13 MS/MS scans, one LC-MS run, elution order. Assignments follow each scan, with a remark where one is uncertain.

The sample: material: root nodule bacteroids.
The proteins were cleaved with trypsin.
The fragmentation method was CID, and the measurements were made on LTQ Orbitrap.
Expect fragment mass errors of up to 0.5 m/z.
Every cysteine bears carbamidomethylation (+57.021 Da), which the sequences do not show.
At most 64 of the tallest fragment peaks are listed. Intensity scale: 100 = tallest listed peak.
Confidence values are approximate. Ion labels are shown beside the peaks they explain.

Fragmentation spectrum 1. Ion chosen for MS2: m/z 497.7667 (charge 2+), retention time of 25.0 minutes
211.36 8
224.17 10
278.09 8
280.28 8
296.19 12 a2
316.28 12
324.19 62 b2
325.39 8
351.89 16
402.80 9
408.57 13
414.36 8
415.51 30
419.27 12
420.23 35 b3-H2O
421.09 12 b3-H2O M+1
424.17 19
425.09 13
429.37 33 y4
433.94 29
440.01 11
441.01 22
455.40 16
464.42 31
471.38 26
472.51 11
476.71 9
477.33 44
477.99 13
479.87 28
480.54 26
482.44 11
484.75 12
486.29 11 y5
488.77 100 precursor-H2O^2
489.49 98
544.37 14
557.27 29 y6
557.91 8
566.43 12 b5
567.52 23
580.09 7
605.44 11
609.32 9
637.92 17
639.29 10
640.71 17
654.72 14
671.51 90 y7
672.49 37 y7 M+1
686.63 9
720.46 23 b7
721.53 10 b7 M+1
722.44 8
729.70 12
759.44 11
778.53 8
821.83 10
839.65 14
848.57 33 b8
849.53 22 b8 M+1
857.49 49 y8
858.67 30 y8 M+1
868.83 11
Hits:
  HWNAGPGKK | high, 98%

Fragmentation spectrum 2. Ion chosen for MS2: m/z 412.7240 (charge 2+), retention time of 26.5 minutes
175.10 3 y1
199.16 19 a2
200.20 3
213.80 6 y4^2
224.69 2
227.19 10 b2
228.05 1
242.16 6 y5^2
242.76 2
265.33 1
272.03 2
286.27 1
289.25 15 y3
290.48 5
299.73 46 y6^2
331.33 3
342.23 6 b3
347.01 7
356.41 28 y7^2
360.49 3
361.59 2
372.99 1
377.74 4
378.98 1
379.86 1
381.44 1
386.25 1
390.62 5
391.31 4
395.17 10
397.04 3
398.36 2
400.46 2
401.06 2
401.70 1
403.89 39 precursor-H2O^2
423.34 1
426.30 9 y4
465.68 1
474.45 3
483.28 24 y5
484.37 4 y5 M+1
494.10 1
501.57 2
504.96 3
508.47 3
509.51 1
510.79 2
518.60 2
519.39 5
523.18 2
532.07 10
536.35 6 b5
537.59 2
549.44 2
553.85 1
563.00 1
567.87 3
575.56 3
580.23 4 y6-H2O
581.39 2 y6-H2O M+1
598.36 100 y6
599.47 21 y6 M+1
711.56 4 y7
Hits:
  LLDGHGGR | fairly high, 95%

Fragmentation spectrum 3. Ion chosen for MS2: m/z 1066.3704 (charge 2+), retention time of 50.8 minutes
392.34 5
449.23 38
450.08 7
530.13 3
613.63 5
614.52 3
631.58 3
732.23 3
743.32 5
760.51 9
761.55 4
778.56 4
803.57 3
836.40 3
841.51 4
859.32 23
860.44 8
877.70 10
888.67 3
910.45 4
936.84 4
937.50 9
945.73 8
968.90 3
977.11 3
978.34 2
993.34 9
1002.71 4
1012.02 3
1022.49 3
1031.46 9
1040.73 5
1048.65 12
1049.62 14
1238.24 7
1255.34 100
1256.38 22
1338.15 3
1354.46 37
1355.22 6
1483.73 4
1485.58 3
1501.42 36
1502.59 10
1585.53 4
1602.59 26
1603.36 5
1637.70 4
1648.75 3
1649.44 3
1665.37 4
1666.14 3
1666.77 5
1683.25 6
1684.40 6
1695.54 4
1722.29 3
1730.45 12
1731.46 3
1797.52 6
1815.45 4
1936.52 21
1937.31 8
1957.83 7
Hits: not identified

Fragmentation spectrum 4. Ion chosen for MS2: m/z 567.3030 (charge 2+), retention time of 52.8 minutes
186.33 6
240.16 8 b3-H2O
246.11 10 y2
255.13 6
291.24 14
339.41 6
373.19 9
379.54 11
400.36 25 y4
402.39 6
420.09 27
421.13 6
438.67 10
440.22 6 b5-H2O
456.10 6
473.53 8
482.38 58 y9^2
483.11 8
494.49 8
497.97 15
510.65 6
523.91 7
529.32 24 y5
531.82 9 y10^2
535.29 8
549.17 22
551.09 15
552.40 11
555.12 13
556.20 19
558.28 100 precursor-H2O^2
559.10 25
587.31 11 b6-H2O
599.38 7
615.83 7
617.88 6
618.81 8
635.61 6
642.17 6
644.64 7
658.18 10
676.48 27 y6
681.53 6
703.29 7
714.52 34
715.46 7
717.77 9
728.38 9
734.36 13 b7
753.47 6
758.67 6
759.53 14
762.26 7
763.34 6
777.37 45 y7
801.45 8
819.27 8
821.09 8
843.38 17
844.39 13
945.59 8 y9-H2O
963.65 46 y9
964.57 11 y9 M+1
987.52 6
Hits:
  AVSVTFEPGAR | high, 99%

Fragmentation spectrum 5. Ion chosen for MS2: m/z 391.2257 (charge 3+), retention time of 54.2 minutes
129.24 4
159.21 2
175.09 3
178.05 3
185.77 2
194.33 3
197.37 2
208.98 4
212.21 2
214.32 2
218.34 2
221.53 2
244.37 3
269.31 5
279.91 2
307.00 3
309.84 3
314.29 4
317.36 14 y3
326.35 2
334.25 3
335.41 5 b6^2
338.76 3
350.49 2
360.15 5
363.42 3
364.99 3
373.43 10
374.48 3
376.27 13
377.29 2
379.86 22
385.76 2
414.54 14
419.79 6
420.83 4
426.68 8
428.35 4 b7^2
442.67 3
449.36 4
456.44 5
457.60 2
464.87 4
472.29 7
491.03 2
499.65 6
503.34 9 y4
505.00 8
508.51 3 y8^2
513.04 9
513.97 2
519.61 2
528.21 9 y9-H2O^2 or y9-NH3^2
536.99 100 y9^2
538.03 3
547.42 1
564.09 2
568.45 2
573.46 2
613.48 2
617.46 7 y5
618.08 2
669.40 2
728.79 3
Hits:
  VGRIENWGLK | fairly high, 95%

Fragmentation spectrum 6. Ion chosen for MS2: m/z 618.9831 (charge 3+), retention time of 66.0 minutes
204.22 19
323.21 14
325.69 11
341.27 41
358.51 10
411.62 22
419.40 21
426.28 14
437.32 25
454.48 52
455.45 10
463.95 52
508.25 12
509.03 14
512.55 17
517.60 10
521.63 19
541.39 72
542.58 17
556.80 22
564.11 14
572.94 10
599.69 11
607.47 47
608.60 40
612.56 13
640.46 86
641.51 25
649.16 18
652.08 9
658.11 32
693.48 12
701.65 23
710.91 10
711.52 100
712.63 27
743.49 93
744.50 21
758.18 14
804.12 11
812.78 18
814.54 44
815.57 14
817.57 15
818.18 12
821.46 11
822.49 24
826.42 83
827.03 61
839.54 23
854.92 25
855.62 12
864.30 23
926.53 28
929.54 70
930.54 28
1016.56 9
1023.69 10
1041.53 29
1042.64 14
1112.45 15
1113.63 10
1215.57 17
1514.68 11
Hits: no peptide assigned

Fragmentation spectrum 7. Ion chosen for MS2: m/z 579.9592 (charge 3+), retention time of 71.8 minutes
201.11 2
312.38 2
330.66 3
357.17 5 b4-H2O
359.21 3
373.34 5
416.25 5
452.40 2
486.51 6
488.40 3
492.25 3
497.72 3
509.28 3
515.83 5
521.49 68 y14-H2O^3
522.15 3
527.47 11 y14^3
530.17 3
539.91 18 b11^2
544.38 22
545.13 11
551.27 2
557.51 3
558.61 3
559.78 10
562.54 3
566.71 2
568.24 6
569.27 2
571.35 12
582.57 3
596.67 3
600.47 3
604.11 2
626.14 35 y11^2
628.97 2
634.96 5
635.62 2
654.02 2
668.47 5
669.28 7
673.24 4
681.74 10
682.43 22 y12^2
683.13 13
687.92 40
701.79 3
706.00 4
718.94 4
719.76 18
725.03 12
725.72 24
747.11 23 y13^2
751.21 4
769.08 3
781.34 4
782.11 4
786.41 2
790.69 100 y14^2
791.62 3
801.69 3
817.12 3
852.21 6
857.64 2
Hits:
  SASEISGIFGEWNKGR | fairly high, 85%

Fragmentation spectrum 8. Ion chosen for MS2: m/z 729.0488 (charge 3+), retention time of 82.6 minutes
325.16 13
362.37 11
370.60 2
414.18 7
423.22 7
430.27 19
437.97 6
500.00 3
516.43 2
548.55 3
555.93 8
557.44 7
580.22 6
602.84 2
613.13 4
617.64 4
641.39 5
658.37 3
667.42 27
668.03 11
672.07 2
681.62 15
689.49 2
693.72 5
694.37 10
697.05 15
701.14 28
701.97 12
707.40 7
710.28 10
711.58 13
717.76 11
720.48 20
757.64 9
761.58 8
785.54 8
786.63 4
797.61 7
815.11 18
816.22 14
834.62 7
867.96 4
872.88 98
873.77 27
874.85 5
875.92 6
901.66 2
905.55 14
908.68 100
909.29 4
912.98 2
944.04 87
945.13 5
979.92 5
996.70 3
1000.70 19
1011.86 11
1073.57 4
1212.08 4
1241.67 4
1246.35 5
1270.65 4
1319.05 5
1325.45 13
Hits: not identified

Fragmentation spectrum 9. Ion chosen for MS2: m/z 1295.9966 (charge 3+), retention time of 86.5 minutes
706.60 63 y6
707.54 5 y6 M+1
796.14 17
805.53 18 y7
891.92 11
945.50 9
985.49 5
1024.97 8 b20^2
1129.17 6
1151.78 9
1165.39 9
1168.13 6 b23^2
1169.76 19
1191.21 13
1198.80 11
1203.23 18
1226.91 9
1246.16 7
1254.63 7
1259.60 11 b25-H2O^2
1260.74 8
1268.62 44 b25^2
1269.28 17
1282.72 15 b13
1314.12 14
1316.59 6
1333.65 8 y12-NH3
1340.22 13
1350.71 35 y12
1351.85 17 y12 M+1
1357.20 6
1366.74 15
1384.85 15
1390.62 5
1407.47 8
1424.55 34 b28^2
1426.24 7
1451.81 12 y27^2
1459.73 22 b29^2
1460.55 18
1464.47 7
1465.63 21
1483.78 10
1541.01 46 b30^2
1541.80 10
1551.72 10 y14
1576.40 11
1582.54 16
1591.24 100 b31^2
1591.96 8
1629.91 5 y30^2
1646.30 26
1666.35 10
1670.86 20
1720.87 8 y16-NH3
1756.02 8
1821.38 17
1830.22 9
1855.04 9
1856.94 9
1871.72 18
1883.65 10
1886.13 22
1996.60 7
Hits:
  AAGVTDIQEVKIGYDGIVFATDASNPDVAYVPADIYK | fairly high, 90%

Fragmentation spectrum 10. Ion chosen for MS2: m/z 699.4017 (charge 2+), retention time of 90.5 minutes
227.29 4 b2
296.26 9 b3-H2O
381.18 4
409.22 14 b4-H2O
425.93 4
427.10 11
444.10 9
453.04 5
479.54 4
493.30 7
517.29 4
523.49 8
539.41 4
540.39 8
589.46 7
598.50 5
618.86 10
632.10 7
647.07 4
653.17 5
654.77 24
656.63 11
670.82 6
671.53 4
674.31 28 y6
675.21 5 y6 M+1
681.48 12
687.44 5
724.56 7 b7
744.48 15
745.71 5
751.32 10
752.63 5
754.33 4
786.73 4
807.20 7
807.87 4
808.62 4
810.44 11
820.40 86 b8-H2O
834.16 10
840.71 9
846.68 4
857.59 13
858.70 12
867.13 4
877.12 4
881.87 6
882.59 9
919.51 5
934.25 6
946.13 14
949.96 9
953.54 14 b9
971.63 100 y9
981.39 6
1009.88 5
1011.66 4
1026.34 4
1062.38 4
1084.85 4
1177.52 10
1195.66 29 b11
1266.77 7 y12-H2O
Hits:
  LLSIPTVNDLELA | fairly high, 90%

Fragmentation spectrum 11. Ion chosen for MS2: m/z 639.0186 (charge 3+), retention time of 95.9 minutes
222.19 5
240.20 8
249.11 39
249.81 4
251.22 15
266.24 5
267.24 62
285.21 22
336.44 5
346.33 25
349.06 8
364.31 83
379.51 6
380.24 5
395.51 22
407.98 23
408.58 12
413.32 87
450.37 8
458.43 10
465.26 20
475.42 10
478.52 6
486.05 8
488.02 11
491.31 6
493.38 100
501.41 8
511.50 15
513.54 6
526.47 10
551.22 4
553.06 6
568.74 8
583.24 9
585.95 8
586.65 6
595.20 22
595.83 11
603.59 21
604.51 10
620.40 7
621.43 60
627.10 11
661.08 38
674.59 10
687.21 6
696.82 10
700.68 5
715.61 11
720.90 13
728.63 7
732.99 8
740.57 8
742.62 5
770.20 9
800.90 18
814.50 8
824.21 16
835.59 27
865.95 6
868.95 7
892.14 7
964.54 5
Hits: no reliable match

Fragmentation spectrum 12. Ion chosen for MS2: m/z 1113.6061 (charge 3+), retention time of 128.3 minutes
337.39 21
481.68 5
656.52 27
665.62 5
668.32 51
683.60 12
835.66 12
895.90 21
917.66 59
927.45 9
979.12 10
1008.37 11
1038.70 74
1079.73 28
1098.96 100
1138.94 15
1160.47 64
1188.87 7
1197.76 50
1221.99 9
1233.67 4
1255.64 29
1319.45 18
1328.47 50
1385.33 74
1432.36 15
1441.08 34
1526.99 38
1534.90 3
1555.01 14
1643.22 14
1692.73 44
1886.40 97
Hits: no confident match

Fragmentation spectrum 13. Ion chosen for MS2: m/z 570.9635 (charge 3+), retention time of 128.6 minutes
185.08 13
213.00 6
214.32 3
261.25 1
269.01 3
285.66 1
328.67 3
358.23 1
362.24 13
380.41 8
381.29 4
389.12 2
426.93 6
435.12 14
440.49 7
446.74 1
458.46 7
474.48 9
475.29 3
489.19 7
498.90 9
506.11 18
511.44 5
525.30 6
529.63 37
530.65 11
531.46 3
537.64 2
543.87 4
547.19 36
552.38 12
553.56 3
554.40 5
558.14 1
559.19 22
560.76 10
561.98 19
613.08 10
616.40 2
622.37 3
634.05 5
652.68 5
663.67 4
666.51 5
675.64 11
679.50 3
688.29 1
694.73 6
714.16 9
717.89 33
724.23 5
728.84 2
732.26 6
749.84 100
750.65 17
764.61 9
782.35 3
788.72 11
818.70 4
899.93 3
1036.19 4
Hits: unknown